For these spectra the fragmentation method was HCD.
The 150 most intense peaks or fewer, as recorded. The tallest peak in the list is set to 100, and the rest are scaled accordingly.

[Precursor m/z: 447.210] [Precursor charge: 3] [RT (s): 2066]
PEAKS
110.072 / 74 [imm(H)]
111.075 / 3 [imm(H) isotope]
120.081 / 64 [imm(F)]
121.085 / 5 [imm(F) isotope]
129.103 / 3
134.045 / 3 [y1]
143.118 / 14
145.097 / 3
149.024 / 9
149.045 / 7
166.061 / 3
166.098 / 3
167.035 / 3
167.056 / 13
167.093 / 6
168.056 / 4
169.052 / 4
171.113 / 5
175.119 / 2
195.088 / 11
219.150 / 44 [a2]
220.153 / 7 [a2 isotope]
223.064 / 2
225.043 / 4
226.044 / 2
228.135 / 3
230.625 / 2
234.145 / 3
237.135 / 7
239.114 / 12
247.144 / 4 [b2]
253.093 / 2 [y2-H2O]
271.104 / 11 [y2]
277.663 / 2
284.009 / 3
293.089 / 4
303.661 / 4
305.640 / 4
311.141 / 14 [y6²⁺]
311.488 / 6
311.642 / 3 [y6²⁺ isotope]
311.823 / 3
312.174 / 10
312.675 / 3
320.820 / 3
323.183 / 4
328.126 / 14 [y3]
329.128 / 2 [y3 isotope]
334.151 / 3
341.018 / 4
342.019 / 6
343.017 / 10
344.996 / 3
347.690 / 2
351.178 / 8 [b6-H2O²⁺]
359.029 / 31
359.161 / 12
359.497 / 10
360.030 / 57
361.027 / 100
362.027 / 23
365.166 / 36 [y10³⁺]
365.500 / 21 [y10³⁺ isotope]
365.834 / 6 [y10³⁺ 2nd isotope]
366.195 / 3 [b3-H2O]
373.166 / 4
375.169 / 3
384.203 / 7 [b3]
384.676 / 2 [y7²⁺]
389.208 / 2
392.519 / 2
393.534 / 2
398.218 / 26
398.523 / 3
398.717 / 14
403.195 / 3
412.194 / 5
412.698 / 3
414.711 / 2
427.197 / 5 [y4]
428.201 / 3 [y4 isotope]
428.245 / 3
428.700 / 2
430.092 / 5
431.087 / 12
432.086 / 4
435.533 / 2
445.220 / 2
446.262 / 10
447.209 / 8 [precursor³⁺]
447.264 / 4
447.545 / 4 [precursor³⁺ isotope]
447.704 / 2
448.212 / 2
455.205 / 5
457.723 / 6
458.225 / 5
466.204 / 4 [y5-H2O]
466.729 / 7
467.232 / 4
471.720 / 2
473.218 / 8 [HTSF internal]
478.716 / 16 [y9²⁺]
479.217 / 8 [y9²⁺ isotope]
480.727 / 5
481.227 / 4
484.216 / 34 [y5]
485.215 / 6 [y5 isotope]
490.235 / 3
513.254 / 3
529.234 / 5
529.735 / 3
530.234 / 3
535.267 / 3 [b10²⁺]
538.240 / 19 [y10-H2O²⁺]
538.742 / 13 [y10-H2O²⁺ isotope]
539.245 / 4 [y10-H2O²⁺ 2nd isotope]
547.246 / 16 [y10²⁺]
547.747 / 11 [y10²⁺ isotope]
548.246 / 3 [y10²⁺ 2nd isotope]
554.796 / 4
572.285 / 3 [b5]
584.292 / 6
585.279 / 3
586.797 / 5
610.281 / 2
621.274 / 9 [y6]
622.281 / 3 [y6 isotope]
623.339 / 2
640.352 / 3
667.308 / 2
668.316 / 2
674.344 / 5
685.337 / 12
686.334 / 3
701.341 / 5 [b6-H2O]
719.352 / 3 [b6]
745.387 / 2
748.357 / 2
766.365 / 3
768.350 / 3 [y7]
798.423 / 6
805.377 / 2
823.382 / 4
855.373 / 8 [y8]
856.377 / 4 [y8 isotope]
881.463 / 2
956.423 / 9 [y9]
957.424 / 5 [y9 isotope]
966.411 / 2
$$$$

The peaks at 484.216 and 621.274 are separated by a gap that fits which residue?
The gap equals 137.058 and corresponds to histidine (H), which has a residue mass of 137.059.

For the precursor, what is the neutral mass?
1338.608 Da [(m/z − 1.00728) × 3].

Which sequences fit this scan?
1) FVHTSFHGVGHD [99%]